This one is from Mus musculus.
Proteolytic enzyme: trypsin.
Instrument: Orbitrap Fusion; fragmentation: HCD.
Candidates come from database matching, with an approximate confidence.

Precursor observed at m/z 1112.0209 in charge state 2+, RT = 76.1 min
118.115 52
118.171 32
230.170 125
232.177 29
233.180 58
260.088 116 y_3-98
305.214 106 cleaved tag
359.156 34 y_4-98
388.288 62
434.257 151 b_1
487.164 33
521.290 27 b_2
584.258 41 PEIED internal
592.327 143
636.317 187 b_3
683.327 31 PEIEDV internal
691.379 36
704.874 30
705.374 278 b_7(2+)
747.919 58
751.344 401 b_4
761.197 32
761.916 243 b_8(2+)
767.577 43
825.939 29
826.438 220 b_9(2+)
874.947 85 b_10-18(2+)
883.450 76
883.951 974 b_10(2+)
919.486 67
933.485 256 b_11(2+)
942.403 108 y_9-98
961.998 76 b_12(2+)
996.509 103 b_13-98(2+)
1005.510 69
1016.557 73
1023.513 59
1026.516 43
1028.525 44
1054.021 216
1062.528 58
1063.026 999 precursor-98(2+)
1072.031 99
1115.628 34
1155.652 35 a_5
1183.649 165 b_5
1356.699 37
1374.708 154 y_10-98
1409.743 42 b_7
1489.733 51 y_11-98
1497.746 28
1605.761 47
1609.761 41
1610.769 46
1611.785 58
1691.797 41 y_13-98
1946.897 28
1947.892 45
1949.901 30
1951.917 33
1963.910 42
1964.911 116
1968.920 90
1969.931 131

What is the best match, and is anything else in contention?
1) (+304.21)-ESDDK(+304.21)PEIEDVGS(+79.97)D [confident]

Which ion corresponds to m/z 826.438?
The ion b_9(2+) accounts for m/z 826.438: the first 9 residues (ESDDKPEIE), charge 2+.

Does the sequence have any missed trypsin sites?
No missed sites.

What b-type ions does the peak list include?
b1, b2, b3, b4, b5, b7, b8, b9, b10, b11 and b12.

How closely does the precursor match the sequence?
The calculated m/z comes out at 1112.0135, for an error of +6.6 ppm.